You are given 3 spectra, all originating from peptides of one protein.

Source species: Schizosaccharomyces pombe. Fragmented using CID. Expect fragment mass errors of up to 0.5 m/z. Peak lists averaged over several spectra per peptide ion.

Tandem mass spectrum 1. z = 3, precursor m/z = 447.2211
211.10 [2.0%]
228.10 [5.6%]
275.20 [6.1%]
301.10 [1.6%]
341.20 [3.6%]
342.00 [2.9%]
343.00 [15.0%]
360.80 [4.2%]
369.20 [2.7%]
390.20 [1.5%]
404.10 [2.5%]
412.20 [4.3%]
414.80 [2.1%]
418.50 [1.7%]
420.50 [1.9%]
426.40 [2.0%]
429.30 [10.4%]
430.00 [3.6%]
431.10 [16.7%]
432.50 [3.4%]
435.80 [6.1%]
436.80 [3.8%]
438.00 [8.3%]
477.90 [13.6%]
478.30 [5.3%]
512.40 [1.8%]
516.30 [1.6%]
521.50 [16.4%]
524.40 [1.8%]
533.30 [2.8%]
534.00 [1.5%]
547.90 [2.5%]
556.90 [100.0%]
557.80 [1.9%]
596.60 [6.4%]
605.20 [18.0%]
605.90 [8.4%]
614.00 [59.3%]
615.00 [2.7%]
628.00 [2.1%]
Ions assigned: y2 (275.20) | y6++ (360.80) | y8++ (477.90) | y9++ (521.50) | y10++ (556.90) | y11++ (614.00) | b2 (228.10) | b2-NH3 (211.10) | b4-NH3 (369.20) | y11-H2O++ or y11-NH3++ (605.20)
Putative IDs:
  INASFSNSEDKK [99%]

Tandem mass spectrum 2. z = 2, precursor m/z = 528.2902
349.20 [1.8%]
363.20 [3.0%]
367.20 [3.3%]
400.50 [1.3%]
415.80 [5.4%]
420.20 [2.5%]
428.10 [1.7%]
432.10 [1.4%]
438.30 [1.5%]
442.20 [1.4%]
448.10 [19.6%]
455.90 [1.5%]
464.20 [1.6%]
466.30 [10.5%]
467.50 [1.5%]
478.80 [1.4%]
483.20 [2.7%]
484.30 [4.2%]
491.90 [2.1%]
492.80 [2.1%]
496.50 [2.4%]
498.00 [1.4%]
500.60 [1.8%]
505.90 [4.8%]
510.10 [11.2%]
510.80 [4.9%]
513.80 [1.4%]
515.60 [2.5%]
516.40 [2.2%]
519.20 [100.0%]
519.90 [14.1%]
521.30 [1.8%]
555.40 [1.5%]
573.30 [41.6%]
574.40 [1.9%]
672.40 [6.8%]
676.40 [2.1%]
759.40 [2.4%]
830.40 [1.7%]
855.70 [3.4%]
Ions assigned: y3 (363.20) | y5 (573.30) | y6 (672.40) | y7 (759.40) | y8++ (415.80) | b5 (483.20) | b4-NH3 (367.20) | b5-NH3 (466.30) | b7-NH3 (676.40) | prec-H2O++ (519.20) | y5 isotope (574.40)
Putative IDs:
  QPASVPLSEK [99%]

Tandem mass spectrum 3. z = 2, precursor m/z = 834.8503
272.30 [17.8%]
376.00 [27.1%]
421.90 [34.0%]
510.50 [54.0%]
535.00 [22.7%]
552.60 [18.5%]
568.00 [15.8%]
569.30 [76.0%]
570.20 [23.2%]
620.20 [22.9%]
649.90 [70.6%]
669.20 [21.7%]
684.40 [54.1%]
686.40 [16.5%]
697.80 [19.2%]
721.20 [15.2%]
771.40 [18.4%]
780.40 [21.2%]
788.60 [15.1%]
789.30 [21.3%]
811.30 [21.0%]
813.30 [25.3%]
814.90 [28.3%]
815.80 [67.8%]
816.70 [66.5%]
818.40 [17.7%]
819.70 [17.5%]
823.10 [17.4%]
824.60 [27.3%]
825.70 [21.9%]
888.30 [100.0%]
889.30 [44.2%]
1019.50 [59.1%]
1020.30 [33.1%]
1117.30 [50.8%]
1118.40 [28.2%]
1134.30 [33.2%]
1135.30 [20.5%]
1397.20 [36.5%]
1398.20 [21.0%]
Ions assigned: y2 (272.30) | y4 (569.30) | y5 (684.40) | y7 (888.30) | y8 (1019.50) | y8++ (510.50) | y9 (1134.30) | y9++ (568.00) | y11++ (697.80) | b3 (421.90) | b4 (535.00) | b5 (649.90) | b11 (1397.20) | y6-H2O (813.30) | y4 isotope (570.20) | y7 isotope (889.30) | y9 isotope (1135.30) | b11 isotope (1398.20)
Putative IDs:
  Q(-17.03)YFLDMGFDC(+57.02)HPR [99%]

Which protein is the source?
Brefeldin A resistance protein (bfr1, P41820).